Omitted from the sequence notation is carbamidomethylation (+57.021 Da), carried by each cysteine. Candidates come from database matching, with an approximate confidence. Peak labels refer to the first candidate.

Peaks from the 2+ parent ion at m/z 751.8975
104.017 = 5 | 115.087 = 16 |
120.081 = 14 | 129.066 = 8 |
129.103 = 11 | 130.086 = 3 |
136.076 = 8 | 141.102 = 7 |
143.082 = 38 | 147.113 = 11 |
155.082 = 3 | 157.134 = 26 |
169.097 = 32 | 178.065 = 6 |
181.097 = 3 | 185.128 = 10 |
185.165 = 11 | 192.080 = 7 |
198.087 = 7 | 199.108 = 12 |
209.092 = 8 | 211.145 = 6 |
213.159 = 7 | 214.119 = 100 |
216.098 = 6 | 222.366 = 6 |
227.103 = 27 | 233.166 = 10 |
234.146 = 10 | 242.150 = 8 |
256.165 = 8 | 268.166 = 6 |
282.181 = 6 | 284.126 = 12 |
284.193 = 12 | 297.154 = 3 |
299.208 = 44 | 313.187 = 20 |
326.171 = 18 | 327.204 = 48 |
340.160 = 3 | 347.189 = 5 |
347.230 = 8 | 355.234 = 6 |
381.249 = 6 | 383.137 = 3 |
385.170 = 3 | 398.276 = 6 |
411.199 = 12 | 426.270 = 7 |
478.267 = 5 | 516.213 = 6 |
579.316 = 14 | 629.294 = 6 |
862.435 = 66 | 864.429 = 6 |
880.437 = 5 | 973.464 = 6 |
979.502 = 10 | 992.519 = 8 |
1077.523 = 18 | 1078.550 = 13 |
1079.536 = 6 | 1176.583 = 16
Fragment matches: 147.113 y1 +K; 234.146 y2 +S; 347.230 y3 +L; 478.267 y4 +M; 579.316 y5 +T; 862.435 y8 +PAD; 1077.523 y10 +SQ; 1176.583 y11 +V; 143.082 b2 +AA; 214.119 b3 +A; 327.204 b4 +I; 426.270 b5 +V; 129.103 y1-H2O; 130.086 y1-NH3; 973.464 y9-NH3; 115.087 a2; 299.208 a4; 398.276 a5; 141.102 PA-CO internal; 157.134 AI-CO internal; 169.097 PA internal; 185.128 AI internal; 185.165 IV-CO internal; 198.087 SQ-H2O internal; 213.159 IV internal; 216.098 SQ internal; 256.165 AAI internal; 284.126 PAD internal; 297.154 QPA internal; 355.234 AAIV internal; 385.170 PADT internal; 516.213 PADTM internal; 629.294 PADTML internal
Peptide candidates: {"AAAIVSQPADTMLSK": "99%"}
Modified residues: none | Theoretical neutral mass: 1501.7810 Da | Precursor error: -0.4 ppm | Bond coverage: 10 of 14 | Specificity: one end was not made by the enzyme

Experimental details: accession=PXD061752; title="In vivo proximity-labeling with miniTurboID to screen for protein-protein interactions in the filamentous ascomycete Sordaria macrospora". Biological source: Sordaria macrospora. Proteins were proteolysed with trypsin. Instrument: Q Exactive HF. Peaks come from MaxQuant's processed lists, in which most multiply charged fragments are given as 1+.